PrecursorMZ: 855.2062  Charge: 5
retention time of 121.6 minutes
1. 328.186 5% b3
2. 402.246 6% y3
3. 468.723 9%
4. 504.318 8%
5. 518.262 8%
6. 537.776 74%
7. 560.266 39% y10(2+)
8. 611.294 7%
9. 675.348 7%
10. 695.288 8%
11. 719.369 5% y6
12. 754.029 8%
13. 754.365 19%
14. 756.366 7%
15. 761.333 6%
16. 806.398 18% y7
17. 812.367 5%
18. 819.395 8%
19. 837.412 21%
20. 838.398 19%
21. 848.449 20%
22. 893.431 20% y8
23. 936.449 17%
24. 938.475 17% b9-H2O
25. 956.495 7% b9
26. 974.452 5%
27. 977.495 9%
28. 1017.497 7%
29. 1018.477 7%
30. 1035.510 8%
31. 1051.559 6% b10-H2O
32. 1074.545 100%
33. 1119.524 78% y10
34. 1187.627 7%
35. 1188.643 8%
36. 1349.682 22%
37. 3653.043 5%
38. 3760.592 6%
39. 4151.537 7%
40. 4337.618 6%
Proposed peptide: VVEPSETLTIVSETPTEVHPEPSPSTM[Oxidation]DFPESSTTDVQR
Match confidence: 60%

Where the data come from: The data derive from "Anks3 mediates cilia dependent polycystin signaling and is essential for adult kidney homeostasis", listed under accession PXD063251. The biological source of the sample is Mus musculus. Conditions of this sample: strain: Pkd1 flox/flox; Pax8rtTA; TetOCre; material: primary kidney cell culture; extract: anti-Anks3 immunoprecipitate, 75 kDa gel band. The proteins had been digested by trypsin. Data were collected on Q Exactive Plus.